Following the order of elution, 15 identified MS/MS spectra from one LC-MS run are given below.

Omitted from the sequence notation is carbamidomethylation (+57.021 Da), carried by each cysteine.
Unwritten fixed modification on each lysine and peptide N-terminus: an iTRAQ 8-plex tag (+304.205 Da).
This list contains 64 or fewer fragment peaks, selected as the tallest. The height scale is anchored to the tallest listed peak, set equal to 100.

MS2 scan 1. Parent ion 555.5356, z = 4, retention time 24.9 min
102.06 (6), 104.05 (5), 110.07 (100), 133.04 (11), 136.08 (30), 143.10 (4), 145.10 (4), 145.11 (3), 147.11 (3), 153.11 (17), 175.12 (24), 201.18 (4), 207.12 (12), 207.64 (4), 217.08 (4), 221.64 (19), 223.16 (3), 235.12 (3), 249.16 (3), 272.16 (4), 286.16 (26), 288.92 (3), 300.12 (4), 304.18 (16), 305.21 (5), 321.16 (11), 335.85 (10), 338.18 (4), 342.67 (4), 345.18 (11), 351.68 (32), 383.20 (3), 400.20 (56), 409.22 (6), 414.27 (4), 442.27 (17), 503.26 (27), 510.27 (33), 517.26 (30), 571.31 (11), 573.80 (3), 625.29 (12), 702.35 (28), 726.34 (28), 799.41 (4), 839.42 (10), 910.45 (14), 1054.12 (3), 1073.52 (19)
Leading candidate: HEMPPHIYAITDTAYR [confident, 99%]
Modifications: only the fixed ones
Order not fixed by the main ion series: P5-H6
Annotated peaks: 102.06 [imm. E] | 104.05 [imm. M] | 110.07 [imm. H] | 136.08 [imm. Y] | 175.12 [y1] | 207.12 [int. PH-CO] | 217.08 [int. TD] | 221.64 [b1^2] | 235.12 [int. PH] | 286.16 [b2^2] | 305.21 [whole tag] | 321.16 [y2-NH3] | 338.18 [y2] | 342.67 [b3-H2O^2] | 345.18 [b6^3] | 351.68 [b3^2] | 400.20 [b4^2] | 409.22 [y3] | 414.27 [a1] | 442.27 [b1] | 510.27 [y4] | 517.26 [b6^2] | 571.31 [b2] | 573.80 [b7^2] | 625.29 [y5] | 702.35 [b3] | 726.34 [y6] | 799.41 [b4] | 839.42 [y7] | 910.45 [y8] | 1073.52 [y9]

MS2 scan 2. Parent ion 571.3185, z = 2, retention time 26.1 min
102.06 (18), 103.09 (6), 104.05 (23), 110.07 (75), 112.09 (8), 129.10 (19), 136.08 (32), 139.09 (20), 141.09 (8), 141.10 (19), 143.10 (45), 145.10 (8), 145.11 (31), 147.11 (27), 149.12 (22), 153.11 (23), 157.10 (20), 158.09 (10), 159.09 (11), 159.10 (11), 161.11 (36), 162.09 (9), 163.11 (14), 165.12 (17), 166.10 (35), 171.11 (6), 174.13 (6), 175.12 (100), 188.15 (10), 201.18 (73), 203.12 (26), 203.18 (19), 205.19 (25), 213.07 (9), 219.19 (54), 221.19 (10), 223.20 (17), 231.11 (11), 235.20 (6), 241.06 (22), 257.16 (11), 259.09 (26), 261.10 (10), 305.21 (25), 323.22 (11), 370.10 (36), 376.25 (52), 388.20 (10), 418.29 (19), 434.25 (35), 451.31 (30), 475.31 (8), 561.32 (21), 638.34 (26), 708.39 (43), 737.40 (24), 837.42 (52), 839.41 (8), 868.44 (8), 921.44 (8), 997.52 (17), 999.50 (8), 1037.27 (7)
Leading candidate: EFGVMVR [confident, 98%]
Modifications: only the fixed ones
Protein match: Argonaute (C9V4A2)
Organism: Ctenopharyngodon idella
Order not fixed by the main ion series: none
Annotated peaks: 102.06 [imm. E] | 104.05 [imm. M] | 112.09 [imm. R-NH3] | 158.09 [y1-NH3] | 175.12 [y1] | 257.16 [y2-NH3] | 305.21 [whole tag] | 388.20 [y3-NH3] | 434.25 [b1] | 561.32 [y5] | 638.34 [b3] | 708.39 [y6] | 737.40 [b4] | 868.44 [b5]

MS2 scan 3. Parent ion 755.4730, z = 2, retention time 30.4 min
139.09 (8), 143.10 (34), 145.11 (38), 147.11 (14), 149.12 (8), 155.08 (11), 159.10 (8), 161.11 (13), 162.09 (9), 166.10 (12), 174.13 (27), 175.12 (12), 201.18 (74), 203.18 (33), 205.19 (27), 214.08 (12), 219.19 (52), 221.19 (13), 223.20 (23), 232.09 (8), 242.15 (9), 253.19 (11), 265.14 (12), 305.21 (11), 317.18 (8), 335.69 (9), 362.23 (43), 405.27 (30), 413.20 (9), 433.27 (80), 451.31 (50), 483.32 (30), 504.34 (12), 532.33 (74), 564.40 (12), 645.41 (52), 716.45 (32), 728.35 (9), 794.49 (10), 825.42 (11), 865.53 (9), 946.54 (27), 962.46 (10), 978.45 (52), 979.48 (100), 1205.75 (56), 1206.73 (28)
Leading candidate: GAVIATELK [confident, 99%]
Modifications: only the fixed ones
Order not fixed by the main ion series: T6-E7
Annotated peaks: 305.21 [whole tag] | 362.23 [b1] | 405.27 [a2] | 433.27 [b2] | 451.31 [y1] | 504.34 [a3] | 532.33 [b3] | 564.40 [y2] | 645.41 [b4] | 716.45 [b5] | 794.49 [y4] | 865.53 [y5] | 946.54 [b7]

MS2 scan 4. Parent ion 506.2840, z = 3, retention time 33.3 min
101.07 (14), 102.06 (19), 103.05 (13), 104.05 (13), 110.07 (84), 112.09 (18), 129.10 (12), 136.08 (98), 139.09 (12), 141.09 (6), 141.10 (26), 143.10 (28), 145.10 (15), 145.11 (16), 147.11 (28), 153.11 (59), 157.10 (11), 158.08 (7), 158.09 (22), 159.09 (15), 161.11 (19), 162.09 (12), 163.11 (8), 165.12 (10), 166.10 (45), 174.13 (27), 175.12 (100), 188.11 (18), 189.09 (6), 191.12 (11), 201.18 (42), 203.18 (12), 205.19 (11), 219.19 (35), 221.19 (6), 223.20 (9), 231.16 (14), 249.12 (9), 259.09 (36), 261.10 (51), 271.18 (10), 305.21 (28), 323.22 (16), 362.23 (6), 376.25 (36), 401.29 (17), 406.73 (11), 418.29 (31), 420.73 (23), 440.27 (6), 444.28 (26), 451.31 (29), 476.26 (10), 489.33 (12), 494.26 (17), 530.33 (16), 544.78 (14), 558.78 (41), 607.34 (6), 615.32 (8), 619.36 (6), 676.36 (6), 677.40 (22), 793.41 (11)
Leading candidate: RYSEFELLR [confident, 99%]
Modifications: only the fixed ones
Order not fixed by the main ion series: Y2-E4
Annotated peaks: 102.06 [imm. E] | 112.09 [imm. R-NH3] | 136.08 [imm. Y] | 158.09 [y1-NH3] | 175.12 [y1] | 231.16 [b1^2] | 271.18 [y2-NH3] | 401.29 [y3] | 420.73 [b4^2] | 494.26 [b5^2] | 530.33 [y4] | 558.78 [b6^2] | 607.34 [b2-NH3] | 615.32 [b7^2] | 677.40 [y5]

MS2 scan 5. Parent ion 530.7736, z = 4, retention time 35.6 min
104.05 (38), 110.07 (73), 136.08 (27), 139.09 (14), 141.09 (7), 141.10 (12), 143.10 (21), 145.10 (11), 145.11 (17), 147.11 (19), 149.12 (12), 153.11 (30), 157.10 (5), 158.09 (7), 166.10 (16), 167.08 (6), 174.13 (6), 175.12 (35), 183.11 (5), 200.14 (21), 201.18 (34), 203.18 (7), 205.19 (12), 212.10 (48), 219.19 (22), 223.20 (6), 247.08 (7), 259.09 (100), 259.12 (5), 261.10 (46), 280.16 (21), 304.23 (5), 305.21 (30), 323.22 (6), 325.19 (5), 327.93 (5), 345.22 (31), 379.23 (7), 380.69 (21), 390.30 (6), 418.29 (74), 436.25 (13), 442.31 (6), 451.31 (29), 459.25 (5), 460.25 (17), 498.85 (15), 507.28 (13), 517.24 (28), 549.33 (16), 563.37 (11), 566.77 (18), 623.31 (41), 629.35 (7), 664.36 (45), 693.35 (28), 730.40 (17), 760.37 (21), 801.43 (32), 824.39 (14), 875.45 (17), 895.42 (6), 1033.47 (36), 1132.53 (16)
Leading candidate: IMDPNIVGSEHYDVAR [confident, 99%]
Modifications: only the fixed ones
Order not fixed by the main ion series: P4-N5, G8-E10, V14-A15
Annotated peaks: 104.05 [imm. M] | 110.07 [imm. H] | 136.08 [imm. Y] | 157.10 [int. VG] | 158.09 [y1-NH3] | 175.12 [y1] | 212.10 [int. PN] | 247.08 [int. MD] | 325.19 [int. PNI] | 345.22 [y3] | 380.69 [y6^2] | 390.30 [a1] | 418.29 [b1] | 460.25 [y4] | 517.24 [y9^2] | 549.33 [b2] | 566.77 [y10^2] | 623.31 [y5] | 664.36 [b3] | 760.37 [y6] | 875.45 [b5] | 1033.47 [y9] | 1132.53 [y10]

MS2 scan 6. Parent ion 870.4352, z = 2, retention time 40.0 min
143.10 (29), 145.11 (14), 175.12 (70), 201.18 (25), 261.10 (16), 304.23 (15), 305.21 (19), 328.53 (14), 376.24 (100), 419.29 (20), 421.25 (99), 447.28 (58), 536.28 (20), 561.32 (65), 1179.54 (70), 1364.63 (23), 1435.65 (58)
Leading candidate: AANPGCSLEDFVR [confident, 99%]
Modifications: only the fixed ones
Order not fixed by the main ion series: P4-E9, F11-V12
Annotated peaks: 175.12 [y1] | 376.24 [b1] | 419.29 [a2] | 421.25 [y3] | 447.28 [b2] | 536.28 [y4] | 561.32 [b3] | 1179.54 [y10] | 1364.63 [y12]

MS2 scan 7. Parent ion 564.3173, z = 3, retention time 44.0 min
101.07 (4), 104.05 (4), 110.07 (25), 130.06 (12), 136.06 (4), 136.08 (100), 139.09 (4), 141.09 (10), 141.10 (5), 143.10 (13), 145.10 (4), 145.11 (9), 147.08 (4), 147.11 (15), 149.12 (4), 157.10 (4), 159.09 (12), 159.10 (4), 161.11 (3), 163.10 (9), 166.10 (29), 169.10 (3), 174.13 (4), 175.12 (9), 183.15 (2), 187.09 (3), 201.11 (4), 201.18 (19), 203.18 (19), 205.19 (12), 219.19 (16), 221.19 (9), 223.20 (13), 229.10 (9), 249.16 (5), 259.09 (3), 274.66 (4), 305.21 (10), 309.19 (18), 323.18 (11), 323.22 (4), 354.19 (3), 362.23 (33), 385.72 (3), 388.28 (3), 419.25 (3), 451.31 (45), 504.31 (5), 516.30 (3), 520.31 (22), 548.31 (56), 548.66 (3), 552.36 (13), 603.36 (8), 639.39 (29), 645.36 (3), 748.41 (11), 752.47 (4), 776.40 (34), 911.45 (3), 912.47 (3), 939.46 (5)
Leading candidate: GWPMYLSTK [confident, 99%]
Modifications: only the fixed ones
Protein match: Isocitrate dehydrogenase 1 (idh1, A0A140ZY62)
Organism: Ctenopharyngodon idella
Order not fixed by the main ion series: none
Annotated peaks: 104.05 [imm. M] | 136.08 [imm. Y] | 159.09 [imm. W] | 229.10 [int. PM] | 305.21 [whole tag] | 362.23 [b1] | 451.31 [y1] | 520.31 [a2] | 548.31 [b2] | 552.36 [y2] | 639.39 [y3] | 645.36 [b3] | 748.41 [a4] | 752.47 [y4] | 776.40 [b4] | 939.46 [b5]

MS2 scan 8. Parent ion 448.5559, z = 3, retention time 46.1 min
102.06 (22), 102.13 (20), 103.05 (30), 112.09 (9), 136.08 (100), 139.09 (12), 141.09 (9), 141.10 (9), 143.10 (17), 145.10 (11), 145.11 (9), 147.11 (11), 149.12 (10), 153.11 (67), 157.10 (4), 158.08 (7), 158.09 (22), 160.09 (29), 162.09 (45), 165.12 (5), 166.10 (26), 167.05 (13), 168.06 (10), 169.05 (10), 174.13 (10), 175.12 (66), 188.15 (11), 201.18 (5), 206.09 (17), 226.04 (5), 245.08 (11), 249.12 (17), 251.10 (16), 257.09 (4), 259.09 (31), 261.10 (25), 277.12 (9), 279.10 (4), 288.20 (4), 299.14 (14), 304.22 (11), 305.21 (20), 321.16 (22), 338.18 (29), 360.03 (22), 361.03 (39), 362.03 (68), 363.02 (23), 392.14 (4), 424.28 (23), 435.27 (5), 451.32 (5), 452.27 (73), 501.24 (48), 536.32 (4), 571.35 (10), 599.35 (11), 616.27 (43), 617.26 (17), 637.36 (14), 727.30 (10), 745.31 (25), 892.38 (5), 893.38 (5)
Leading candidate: FFEDYYR [confident, 99%]
Modifications: only the fixed ones
Protein match: Aminopeptidase (G8FZR0)
Organism: Ctenopharyngodon idella
Order not fixed by the main ion series: none
Annotated peaks: 102.06 [imm. E] | 112.09 [imm. R-NH3] | 136.08 [imm. Y] | 158.09 [y1-NH3] | 175.12 [y1] | 321.16 [y2-NH3] | 338.18 [y2] | 392.14 [int. FED] | 424.28 [a1] | 452.27 [b1] | 501.24 [y3] | 571.35 [a2] | 599.35 [b2] | 616.27 [y4] | 727.30 [y5-H2O] | 745.31 [y5] | 892.38 [y6] | 893.38 [y6+i]

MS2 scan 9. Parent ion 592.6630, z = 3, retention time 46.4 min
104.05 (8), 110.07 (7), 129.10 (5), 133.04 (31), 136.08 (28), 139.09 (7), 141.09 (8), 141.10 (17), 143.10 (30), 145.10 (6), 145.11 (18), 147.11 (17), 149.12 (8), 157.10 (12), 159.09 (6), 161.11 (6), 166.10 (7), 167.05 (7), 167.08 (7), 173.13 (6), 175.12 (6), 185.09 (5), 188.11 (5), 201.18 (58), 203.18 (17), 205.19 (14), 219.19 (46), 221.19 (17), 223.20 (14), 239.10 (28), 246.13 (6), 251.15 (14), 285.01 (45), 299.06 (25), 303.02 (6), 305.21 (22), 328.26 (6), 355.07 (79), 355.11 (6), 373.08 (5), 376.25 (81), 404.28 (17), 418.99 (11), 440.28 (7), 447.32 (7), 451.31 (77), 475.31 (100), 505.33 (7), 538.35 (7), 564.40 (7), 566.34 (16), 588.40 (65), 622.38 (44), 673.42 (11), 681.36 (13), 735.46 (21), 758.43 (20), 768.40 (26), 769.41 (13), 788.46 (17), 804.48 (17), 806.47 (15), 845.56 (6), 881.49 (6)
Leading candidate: AVLFCLSDDK [confident, 99%]
Modifications: only the fixed ones
Order not fixed by the main ion series: none
Annotated peaks: 133.04 [imm. C(cam)] | 305.21 [whole tag] | 376.25 [b1] | 447.32 [a2] | 451.31 [y1] | 475.31 [b2] | 566.34 [y2] | 588.40 [b3] | 681.36 [y3] | 735.46 [b4] | 768.40 [y4] | 881.49 [y5]

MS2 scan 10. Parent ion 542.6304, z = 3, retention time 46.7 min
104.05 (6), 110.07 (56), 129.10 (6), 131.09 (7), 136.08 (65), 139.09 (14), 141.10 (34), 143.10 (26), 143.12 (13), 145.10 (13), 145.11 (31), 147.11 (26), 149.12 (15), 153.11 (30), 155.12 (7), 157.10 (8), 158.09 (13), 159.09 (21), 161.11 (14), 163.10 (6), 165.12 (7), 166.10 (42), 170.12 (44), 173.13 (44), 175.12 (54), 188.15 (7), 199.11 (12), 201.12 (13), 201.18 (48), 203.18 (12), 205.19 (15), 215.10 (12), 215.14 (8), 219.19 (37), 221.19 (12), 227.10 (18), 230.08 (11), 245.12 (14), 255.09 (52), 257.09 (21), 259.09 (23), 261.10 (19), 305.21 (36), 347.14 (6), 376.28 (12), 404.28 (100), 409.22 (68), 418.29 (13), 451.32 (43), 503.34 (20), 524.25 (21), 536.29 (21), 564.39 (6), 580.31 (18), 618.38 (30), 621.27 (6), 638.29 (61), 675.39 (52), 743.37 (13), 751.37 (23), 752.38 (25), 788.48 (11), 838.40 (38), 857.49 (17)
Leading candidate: VVDGLSINDFSR [confident, 99%]
Modifications: only the fixed ones
Protein match: Malate dehydrogenase (MDH, B2LRS9)
Organism: Ctenopharyngodon idella
Order not fixed by the main ion series: F10-S11
Annotated peaks: 158.09 [y1-NH3] | 175.12 [y1] | 245.12 [y2-NH3] | 376.28 [a1] | 404.28 [b1] | 409.22 [y3] | 503.34 [b2] | 524.25 [y4] | 618.38 [b3] | 621.27 [y5-NH3] | 638.29 [y5] | 675.39 [b4] | 751.37 [y6] | 788.48 [b5] | 838.40 [y7] | 857.49 [b6-H2O]

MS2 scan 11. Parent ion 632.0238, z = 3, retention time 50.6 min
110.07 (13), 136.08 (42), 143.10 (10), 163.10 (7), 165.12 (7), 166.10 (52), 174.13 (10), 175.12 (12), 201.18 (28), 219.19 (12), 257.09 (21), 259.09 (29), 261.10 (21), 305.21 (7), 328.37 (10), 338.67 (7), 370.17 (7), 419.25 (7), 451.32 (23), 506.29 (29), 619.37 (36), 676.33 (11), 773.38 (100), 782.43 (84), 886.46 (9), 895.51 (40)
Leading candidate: NSLYILLPPTSSER [confident, 99%]
Modifications: only the fixed ones
Order not fixed by the main ion series: P9-E13
Annotated peaks: 136.08 [imm. Y] | 175.12 [y1] | 338.67 [y6^2] | 419.25 [b1] | 506.29 [b2] | 619.37 [b3] | 676.33 [y6] | 773.38 [y7] | 782.43 [b4] | 886.46 [y8] | 895.51 [b5]

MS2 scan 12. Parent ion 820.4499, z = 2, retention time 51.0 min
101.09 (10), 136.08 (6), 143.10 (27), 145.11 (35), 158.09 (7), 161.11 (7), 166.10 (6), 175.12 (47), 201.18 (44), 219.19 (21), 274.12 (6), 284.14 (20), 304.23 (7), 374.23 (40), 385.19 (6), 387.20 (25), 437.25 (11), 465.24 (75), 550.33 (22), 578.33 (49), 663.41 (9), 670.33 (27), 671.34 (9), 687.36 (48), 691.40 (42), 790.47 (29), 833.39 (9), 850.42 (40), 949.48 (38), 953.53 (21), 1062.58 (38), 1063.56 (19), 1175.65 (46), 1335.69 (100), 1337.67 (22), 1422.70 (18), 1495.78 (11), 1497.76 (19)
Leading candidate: CLIVYPWTQR [confident, 99%]
Modifications: only the fixed ones
Protein match: Beta globin (Q8JH87)
Organism: Ctenopharyngodon idella
Order not fixed by the main ion series: P6-Q9
Annotated peaks: 136.08 [imm. Y] | 158.09 [y1-NH3] | 175.12 [y1] | 284.14 [int. PW] | 385.19 [int. PWT] | 387.20 [y3-NH3] | 437.25 [a1] | 465.24 [b1] | 550.33 [a2] | 578.33 [b2] | 663.41 [a3] | 670.33 [y5-NH3] | 687.36 [y5] | 691.40 [b3] | 790.47 [b4] | 833.39 [y6-NH3] | 850.42 [y6] | 949.48 [y7] | 953.53 [b5] | 1062.58 [y8] | 1175.65 [y9]

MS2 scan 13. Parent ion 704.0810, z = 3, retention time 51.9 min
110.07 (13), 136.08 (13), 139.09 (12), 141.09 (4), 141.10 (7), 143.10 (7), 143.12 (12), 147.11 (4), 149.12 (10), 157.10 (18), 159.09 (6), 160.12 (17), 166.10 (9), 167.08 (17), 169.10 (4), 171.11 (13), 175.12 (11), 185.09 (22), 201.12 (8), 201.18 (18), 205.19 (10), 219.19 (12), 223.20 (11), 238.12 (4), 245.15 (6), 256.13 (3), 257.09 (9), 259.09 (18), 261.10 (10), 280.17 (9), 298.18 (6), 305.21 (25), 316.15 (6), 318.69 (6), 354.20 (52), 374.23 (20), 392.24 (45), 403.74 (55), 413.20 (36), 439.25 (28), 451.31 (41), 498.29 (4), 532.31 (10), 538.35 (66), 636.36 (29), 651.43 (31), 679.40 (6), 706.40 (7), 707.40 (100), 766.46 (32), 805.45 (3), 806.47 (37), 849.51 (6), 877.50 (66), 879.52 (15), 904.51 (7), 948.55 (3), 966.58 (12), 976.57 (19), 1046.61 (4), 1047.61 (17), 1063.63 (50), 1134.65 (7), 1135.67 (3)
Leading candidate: SPFTVGVAAPLDLSK [confident, 99%]
Modifications: only the fixed ones
Order not fixed by the main ion series: P2-F3, T4-A8
Annotated peaks: 305.21 [whole tag] | 316.15 [int. DLS] | 392.24 [b1] | 439.25 [int. PLDL] | 451.31 [y1] | 538.35 [y2] | 636.36 [b3] | 651.43 [y3] | 766.46 [y4] | 879.52 [y5] | 1047.61 [y7] | 1063.63 [b8] | 1134.65 [b9]

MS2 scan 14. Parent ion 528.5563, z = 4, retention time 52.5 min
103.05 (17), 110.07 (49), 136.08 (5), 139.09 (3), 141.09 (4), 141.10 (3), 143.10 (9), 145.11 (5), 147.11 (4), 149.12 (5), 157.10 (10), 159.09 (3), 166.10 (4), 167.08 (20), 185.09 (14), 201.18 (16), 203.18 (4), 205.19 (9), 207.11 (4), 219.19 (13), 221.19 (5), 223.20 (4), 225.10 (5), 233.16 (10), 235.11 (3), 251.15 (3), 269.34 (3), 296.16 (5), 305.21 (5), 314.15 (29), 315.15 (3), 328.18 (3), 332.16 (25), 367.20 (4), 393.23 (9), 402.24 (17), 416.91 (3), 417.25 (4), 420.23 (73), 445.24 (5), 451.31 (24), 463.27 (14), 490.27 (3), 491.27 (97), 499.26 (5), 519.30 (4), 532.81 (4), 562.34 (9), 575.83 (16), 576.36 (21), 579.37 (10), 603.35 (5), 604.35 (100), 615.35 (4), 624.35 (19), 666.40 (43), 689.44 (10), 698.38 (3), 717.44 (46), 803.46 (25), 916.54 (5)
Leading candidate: DALLFPSFIHSQK [confident, 99%]
Modifications: only the fixed ones
Order not fixed by the main ion series: S7-F8
Annotated peaks: 110.07 [imm. H] | 157.10 [int. PS-CO] | 167.08 [int. PS-H2O] | 185.09 [int. PS] | 207.11 [int. SF-CO] | 225.10 [int. HS] | 235.11 [int. SF] | 251.15 [int. IH] | 305.21 [whole tag] | 393.23 [y4-H2O^2] | 402.24 [y4^2] | 420.23 [b1] | 445.24 [int. LFPS] | 451.31 [y1] | 463.27 [a2] | 491.27 [b2] | 562.34 [y2-NH3] | 575.83 [y7^2] | 576.36 [a3] | 579.37 [y2] | 604.35 [b3] | 615.35 [y8-H2O^2] | 624.35 [y8^2] | 666.40 [y3] | 689.44 [a4] | 717.44 [b4] | 803.46 [y4] | 916.54 [y5]

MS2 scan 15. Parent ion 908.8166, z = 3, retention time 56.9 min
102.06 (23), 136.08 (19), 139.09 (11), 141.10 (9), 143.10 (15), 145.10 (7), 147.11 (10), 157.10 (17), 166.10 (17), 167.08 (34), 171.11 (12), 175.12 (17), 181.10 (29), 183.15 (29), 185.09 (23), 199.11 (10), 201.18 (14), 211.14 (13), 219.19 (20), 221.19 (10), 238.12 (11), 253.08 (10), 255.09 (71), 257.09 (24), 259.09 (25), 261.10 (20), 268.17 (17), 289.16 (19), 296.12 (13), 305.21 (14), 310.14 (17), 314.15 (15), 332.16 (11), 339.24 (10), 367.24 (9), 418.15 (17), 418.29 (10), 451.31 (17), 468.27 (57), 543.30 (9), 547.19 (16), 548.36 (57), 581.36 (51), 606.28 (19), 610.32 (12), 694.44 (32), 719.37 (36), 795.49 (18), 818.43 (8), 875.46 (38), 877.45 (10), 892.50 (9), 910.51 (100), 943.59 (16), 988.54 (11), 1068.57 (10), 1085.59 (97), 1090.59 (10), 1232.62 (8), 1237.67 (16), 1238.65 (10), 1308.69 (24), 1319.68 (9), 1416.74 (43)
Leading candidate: YILTDPTEAPSFPLGVLTSENR [confident, 99%]
Modifications: only the fixed ones
Protein match: Carnitine O-palmitoyltransferase 2, mitochondrial (A0A192ABE1)
Organism: Ctenopharyngodon idella
Order not fixed by the main ion series: P6-E8, S11-F12, T18-E20
Annotated peaks: 102.06 [imm. E] | 136.08 [imm. Y] | 157.10 [int. GV] | 167.08 [int. PS-H2O] | 171.11 [int. LG] | 175.12 [y1] | 181.10 [int. PT-H2O] | 183.15 [int. PL-CO] | 185.09 [int. PS] | 199.11 [int. PT] | 211.14 [int. PL] | 268.17 [int. PLG] | 289.16 [y2] | 305.21 [whole tag] | 314.15 [int. PSF-H2O] | 332.16 [int. PSF] | 367.24 [int. PLGV] | 468.27 [b1] | 543.30 [y10^2] | 581.36 [b2] | 606.28 [y5] | 694.44 [b3] | 719.37 [y6] | 795.49 [b4] | 818.43 [y7] | 875.46 [y8] | 892.50 [b5-H2O] | 910.51 [b5] | 988.54 [y9] | 1068.57 [y10-NH3] | 1085.59 [y10] | 1090.59 [b7-H2O] | 1237.67 [b8] | 1308.69 [b9] | 1319.68 [y12] | 1416.74 [y13]

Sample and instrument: Peptides were generated by digestion with trypsin. MS instrument: Q Exactive.